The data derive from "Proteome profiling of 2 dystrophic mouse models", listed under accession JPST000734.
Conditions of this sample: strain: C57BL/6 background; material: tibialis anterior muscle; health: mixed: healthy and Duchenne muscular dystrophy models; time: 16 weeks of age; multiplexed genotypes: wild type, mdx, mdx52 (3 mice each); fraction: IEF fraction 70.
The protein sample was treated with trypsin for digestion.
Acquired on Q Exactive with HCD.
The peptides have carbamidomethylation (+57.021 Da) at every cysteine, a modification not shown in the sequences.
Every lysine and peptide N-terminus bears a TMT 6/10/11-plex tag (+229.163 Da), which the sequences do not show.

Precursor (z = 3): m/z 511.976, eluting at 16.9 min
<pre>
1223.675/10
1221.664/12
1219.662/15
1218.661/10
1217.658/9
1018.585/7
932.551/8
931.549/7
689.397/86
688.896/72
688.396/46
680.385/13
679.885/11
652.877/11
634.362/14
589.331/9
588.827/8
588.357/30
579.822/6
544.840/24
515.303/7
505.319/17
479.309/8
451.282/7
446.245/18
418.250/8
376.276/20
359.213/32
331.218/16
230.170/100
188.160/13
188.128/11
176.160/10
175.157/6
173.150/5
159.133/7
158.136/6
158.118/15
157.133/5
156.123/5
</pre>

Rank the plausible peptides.
ESPKEEK
How sure: 98%

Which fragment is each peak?
376.276  y1
505.319  y2
634.362  y3
544.840  y5^2+
588.357  y6^2+
359.213  b1
446.245  b2
515.303  b5^2+
579.822  b6^2+
331.218  a1
418.250  a2
230.170  tag ion